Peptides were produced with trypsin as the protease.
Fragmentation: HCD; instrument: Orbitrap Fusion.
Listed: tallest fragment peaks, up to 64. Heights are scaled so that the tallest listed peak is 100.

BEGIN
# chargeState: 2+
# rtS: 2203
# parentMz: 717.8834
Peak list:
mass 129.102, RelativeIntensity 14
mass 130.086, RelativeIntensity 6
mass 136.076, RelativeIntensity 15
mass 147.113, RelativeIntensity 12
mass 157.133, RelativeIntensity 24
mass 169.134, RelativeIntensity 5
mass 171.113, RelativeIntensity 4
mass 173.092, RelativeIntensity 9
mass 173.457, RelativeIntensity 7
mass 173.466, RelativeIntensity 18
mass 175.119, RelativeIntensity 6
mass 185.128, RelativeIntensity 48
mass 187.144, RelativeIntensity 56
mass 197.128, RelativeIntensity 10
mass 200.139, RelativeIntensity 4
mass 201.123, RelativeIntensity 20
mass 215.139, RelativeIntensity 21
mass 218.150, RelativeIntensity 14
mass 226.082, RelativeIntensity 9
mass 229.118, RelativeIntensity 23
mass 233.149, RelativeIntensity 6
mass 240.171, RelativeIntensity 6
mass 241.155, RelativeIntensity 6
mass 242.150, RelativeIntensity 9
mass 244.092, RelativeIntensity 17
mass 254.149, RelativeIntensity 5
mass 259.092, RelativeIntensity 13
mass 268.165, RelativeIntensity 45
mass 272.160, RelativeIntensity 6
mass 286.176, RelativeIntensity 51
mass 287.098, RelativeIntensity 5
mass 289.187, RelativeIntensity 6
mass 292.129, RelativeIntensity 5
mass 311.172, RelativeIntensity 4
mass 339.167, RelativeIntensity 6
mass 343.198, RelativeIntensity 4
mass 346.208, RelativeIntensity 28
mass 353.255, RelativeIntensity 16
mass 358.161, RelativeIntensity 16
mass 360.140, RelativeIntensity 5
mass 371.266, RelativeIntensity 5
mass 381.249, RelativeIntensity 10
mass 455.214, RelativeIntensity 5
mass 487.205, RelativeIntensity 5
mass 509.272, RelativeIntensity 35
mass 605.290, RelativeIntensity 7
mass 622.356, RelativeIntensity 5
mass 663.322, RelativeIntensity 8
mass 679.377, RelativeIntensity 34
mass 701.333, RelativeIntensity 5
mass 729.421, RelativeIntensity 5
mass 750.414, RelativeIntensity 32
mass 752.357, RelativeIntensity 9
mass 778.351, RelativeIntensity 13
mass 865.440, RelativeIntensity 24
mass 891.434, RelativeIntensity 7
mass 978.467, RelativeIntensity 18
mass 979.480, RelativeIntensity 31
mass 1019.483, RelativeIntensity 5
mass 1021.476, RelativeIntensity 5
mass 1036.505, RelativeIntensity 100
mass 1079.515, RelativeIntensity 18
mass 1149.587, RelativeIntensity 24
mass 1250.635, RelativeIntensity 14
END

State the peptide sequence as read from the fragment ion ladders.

At charge 2+, a precursor m/z of 717.8834 gives a neutral mass of 1433.752 Da.

y series, read from the C-terminus, starting from water plus a proton (19.018):
y1 147.113: +128.095 = K
y2 218.150: +71.037 = A
y3 289.187: +71.037 = A
y4 346.208: +57.021 = G
y5 509.272: +163.064 = Y
y6 622.356: +113.084 = L/I
y7 679.377: +57.021 = G
y8 750.414: +71.037 = A
y9 865.440: +115.026 = D
y10 979.480: +114.040 = N
y11 1036.505: +57.025 = G
y12 1149.587: +113.082 = L/I
y13 1250.635: +101.048 = T
From the last y ion up to MH+: 184.12 = a gap (could be A + L/I, in either order)

b ladder, read from the N-terminal end, beginning with a proton (1.007):
b2 185.128: +184.121 = a gap (could be A + L/I, in either order)
b3 286.176: +101.048 = T

Sequence with mass gaps: <gap 184.121>TLGNDAGLYGAAK. L is written for L/I.

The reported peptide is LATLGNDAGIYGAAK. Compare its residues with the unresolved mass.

184.121 = LA (calculated 184.121)
Total: 1433.751 Da calculated, 1433.752 Da from the precursor.

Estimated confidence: 0.99
Ion assignments: 129.102 = y1-H2O, 130.086 = y1-NH3, 136.076 = Imm-Y, 147.113 = y1, 157.133 = a2, 171.113 = int LG, 173.092 = int AT, 185.128 = b2, 187.144 = int TL-CO, 197.128 = int TL-H2O, 200.139 = y2-H2O, 201.123 = y2-NH3, 215.139 = int TL, 218.150 = y2, 242.150 = int AGI, 244.092 = int DAG, 268.165 = b3-H2O, 272.160 = y3-NH3, 286.176 = b3, 287.098 = int GND, 289.187 = y3, 292.129 = int YGA, 343.198 = int ATLG, 346.208 = y4, 381.249 = b4-H2O, 509.272 = y5, 622.356 = y6, 679.377 = y7, 750.414 = y8, 865.440 = y9, 979.480 = y10, 1019.483 = y11-NH3, 1036.505 = y11, 1149.587 = y12, 1250.635 = y13